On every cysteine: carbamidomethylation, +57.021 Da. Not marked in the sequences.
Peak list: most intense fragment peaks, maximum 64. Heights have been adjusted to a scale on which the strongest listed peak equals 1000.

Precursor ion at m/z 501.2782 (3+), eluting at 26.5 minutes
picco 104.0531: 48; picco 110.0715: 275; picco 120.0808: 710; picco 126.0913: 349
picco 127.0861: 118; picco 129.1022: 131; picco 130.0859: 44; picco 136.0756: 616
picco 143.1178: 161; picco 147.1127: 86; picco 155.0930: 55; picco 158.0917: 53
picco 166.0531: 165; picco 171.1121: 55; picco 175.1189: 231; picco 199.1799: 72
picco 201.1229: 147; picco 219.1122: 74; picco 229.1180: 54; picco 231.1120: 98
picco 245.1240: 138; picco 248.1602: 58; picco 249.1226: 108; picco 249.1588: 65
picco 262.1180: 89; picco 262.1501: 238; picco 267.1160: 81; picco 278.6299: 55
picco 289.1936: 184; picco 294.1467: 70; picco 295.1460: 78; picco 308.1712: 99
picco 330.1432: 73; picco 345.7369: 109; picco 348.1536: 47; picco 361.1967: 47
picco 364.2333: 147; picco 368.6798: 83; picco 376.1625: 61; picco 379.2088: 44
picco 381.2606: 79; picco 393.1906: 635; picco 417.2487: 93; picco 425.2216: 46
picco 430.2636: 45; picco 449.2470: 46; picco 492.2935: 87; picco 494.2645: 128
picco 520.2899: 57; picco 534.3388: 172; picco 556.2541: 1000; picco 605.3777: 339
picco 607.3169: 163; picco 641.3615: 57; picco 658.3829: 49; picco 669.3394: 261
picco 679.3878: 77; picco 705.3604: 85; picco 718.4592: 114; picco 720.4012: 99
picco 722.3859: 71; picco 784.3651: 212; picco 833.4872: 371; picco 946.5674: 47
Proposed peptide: LLHK[Acetyl]ALDIYMSR [0.99]
Modifications: acetylation on K4; Monoisotopic mass: 1500.8123 Da; Intensity explained: 63%; Protein: Peptidoglycan bridge formation glycyltransferase FemX (SCO3904, Q9X8U0); Organism: Streptomyces coelicolor; Observed mass: 1500.813 Da; Order taken from the database: L1-H3
Marked peaks:
  104.0531 imm. M
  110.0715 imm. H
  126.0913 imm. K(ac)-NH3
  136.0756 imm. Y
  143.1178 imm. K(ac)
  158.0917 y1-NH3
  175.1189 y1
  199.1799 a2
  201.1229 int(LD-CO)
  229.1180 int(LD)
  245.1240 y2-NH3
  262.1501 y2
  278.6299 y4²⁺
  308.1712 int(HK[Acetyl])
  364.2333 b3
  376.1625 y3-NH3
  379.2088 int(HK[Acetyl]A)
  393.1906 y3
  417.2487 b7²⁺
  492.2935 int(LHK[Acetyl]A)
  534.3388 b4
  556.2541 y4
  605.3777 b5
  669.3394 y5
  718.4592 b6
  784.3651 y6
  833.4872 b7
  946.5674 b8

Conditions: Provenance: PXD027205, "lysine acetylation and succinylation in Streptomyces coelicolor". The sample was sourced from Streptomyces coelicolor. Recorded for this sample: strain: M145; material: mycelium cells; medium: TSB with 50 mM glucose; time: log phase, 2 days. Cleavage enzyme: trypsin. Instrument: Q Exactive HF-X; fragmentation: HCD.